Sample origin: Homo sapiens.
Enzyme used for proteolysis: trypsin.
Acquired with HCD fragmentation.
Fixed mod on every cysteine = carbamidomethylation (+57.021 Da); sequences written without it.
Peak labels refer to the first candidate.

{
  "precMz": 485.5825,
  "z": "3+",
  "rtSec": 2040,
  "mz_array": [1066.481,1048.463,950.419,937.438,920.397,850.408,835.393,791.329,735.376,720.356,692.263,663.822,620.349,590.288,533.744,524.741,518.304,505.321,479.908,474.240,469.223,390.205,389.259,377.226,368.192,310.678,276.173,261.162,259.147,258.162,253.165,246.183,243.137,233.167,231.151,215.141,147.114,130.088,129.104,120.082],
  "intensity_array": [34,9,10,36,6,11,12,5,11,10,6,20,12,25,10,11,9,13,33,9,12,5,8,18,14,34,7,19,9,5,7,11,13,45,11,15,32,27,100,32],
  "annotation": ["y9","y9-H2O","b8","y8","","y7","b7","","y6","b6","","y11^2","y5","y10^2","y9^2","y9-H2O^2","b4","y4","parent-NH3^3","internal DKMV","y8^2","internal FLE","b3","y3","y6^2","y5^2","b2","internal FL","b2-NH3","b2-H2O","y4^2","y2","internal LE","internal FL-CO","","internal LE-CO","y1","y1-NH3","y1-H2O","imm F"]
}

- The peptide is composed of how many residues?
  The peptide has 12 residues.

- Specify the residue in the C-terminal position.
  It is lysine (K).

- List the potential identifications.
  KFLESDDDKMVK (0.99)

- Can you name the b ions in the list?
  b2, b3, b4, b6, b7 and b8.

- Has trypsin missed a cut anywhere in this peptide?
  2, C-terminal to K1 and K9.

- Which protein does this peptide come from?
  Cyclin-dependent kinase-like 2 (CDKL2, Q92772), residues 34 to 45.